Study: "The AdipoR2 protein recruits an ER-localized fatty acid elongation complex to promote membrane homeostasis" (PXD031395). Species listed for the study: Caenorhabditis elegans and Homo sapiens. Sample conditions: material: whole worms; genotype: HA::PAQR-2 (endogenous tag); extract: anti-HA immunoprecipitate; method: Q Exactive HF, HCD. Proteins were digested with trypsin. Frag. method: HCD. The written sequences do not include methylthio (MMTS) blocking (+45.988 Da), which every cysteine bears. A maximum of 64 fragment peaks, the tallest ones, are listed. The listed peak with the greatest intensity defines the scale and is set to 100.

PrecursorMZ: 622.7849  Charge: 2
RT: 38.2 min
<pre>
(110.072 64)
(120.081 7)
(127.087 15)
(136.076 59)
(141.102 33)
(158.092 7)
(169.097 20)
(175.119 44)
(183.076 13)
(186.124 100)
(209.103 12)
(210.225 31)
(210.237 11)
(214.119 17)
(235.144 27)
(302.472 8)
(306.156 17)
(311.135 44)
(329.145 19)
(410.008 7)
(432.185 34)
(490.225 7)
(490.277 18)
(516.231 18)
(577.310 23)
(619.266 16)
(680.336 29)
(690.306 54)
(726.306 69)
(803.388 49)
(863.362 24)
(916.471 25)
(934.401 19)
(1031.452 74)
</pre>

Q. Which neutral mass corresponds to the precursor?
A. That works out to 1243.555 Da: (m/z − 1.00728) × 2.

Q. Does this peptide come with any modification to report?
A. No, there is none to report.

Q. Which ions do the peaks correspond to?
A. y1 +R 175.119; y4 +PAF 490.277; y5 +S 577.310; y6 +C 726.306; y7 +H 863.362; y7^2 432.185; y8 +A 934.401; y9 +P 1031.452; y9^2 516.231; b2 +NV 214.119; y1-17 158.092; a2 186.124; PA-28 internal 141.102; PA internal 169.097; AH internal 209.103; PAH internal 306.156; imm(H) 110.072; imm(F) 120.081

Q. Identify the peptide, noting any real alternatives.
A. NVPAHCSPAFR
Estimated probability: 99%

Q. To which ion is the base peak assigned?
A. You are looking at a2 at m/z 186.124, which corresponds to the first 2 residues (NV), charge 1+, minus CO.

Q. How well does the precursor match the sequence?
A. The theoretical m/z is 622.7868, which gives an error of -3.0 ppm.

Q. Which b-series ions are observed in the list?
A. b2.